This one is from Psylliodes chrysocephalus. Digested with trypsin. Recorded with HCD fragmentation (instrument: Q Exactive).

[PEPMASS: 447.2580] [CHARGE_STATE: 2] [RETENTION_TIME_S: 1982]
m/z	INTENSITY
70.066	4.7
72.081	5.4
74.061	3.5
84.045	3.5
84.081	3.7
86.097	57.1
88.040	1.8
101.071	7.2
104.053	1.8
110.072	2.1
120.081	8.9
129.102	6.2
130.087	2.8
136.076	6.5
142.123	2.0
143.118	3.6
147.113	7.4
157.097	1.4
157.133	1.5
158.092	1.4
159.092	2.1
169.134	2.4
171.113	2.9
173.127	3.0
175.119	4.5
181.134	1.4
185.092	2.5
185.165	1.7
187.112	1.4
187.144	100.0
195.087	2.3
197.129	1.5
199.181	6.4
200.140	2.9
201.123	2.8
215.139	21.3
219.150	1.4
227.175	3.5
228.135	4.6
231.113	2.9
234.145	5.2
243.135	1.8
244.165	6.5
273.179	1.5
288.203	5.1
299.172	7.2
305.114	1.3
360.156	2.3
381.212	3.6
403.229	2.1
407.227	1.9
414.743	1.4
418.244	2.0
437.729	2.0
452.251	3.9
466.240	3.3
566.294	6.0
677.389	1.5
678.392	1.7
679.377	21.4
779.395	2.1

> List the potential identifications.
TILNAFSK (confident)

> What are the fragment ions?
mz,ion
187.144,a2
86.097,imm(L/I)
679.377,y6
215.139,b2
120.081,imm(F)
147.113,y1
299.172,int LNA
199.181,int IL-28
129.102,y1-18
566.294,y5
234.145,y2
228.135,int LN
452.251,y4
84.081,imm(K-17)
381.212,y3
227.175,int IL
74.061,a1
200.140,int LN-28
130.087,y1-17
197.129,b2-18